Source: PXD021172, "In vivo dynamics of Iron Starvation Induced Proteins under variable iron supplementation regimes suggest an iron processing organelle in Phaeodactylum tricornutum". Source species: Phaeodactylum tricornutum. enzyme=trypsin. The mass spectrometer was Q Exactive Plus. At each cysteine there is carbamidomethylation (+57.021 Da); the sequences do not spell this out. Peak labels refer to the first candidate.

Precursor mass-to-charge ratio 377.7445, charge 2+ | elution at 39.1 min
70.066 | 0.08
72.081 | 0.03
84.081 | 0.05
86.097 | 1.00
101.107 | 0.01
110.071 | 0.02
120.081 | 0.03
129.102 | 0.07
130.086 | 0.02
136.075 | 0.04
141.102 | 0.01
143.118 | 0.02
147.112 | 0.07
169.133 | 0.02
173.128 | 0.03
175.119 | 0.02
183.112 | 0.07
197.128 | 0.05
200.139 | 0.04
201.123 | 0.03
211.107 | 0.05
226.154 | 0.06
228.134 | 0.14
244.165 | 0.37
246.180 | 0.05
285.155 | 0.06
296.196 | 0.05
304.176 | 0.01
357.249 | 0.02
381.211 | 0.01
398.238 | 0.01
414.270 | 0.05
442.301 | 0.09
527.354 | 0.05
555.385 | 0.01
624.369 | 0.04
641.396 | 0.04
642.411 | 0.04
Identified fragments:
y1 +K: 147.112
y2 +P: 244.165
y3 +L: 357.249
y4 +G: 414.270
y5 +L: 527.354
y6 +N: 641.396
b2 +LN: 228.134
b4 +LG: 398.238
y1-H2O: 129.102
y1-NH3: 130.086
y2-H2O: 226.154
y6-NH3: 624.369
b2-NH3: 211.107
b4-NH3: 381.211
a2: 200.139
int NLG: 285.155
imm(P): 70.066
imm(K-NH3): 84.081
imm(L/I): 86.097
imm(K): 101.107
Candidates, best first:
1. LNLGLPK, confident, 99%
PTMs: none
Formula: C35H63N9O9
Calculated monoisotopic mass: 753.4749 Da
Error: -0.6 ppm
Matched intensity: 79%
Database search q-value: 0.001
Organism: Phaeodactylum tricornutum
Precursor neutral mass: 753.474 Da